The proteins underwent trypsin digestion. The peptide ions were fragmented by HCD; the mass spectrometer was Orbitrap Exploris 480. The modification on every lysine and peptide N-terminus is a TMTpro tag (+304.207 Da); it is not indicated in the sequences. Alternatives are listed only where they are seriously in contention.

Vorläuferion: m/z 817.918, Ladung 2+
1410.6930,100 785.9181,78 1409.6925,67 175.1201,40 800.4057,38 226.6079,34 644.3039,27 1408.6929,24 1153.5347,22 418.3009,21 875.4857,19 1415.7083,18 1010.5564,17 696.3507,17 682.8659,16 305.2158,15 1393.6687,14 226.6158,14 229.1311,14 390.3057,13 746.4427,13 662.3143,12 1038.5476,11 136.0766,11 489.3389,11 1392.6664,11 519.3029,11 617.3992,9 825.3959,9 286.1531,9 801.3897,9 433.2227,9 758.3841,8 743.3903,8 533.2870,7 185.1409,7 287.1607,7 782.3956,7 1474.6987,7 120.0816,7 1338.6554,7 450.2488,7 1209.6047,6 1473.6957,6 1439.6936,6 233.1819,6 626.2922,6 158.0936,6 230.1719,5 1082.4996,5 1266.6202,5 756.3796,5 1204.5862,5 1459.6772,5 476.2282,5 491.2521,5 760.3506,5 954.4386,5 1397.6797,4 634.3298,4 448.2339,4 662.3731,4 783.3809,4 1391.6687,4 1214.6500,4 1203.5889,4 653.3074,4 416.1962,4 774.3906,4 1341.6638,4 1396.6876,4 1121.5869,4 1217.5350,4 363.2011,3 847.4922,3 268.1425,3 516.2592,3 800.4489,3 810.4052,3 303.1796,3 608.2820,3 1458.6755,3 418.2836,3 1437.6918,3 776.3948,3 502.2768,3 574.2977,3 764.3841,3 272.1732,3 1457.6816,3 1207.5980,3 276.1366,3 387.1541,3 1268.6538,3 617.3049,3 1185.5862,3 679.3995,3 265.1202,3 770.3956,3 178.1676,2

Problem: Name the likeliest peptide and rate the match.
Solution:
  IAQEEYM[Oxidation]FQR, 99%

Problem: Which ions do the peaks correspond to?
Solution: y1 175.1201 | y2 303.1796 | y3 450.2488 | y5 760.3506 | y9 1217.5350 | b1 418.3009 | b2 489.3389 | b3 617.3992 | b4 746.4427 | b5 875.4857 | b6 1038.5476 | b7 1185.5862 | y1-NH3 158.0936 | y2-NH3 286.1531 | y3-NH3 433.2227 | y4-CH4SO 533.2870 | y5-CH4SO 696.3507 | y6-CH4SO 825.3959 | y7-CH4SO 954.4386 | y8-CH4SO 1082.4996 | y9-CH4SO 1153.5347 | b7-CH4SO 1121.5869 | b8-CH4SO 1268.6538 | a1 390.3057 | a5 847.4922 | a6 1010.5564 | parent-CH4SO²⁺ 785.9181 | immonium F 120.0816 | immonium Y 136.0766 | intact tag 305.2158

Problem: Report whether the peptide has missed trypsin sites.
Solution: The peptide contains none.

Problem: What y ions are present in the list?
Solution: y1, y2, y3, y5 and y9.